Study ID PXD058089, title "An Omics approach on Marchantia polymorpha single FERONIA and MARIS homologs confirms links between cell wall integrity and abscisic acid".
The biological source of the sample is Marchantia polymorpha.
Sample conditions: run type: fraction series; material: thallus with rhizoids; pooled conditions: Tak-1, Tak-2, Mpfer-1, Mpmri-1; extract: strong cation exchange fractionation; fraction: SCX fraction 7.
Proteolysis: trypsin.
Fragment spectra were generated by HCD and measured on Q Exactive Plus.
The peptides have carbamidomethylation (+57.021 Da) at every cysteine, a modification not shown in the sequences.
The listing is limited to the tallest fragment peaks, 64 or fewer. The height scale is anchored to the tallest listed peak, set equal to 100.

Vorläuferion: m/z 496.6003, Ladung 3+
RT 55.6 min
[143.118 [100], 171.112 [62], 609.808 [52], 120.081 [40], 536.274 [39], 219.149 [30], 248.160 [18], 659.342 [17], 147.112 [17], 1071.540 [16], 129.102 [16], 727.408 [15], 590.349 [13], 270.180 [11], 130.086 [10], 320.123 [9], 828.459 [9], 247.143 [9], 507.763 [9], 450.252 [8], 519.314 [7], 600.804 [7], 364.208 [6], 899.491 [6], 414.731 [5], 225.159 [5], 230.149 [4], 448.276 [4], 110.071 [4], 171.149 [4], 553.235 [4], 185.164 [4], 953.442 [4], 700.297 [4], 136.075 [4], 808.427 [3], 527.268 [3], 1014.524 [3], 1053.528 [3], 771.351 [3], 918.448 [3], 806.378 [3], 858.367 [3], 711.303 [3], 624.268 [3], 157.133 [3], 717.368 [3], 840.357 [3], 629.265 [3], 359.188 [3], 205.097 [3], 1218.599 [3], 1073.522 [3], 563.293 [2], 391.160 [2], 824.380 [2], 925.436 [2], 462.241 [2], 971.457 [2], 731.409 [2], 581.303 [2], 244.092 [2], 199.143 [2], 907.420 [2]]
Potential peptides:
  AVVFGDATHAASITK - 99%
Mods: none
Matched intensity: 88%
Backbone bonds with an ion: 12 of 14
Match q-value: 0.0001
Source protein: Light-independent protochlorophyllide reductase subunit B (chlB, P26238)
Protein positions: 308-322
Species: Marchantia polymorpha
Observed mass: 1486.779 Da
Residues whose order the peaks leave open: A1-V2, S12-I13
Fragment annotation:
147.11: y1
248.16: y2
448.28: y4
519.31: y5
590.35: y6
727.41: y7
364.21: y7 2+
828.46: y8
414.73: y8 2+
899.49: y9
450.25: y9 2+
1014.52: y10
507.76: y10 2+
1071.54: y11
536.27: y11 2+
1218.60: y12
609.81: y12 2+
659.34: y13 2+
171.11: b2
270.18: b3
129.10: y1-H2O
130.09: y1-NH3
230.15: y2-H2O
1053.53: y11-H2O
527.27: y11-H2O 2+
600.80: y12-H2O 2+
143.12: a2
171.15: VV-CO internal
199.14: VV internal
205.10: FG internal
219.15: VF-CO internal
244.09: GDA internal
247.14: VF internal
320.12: FGD internal
391.16: FGDA internal
110.07: immonium H
120.08: immonium F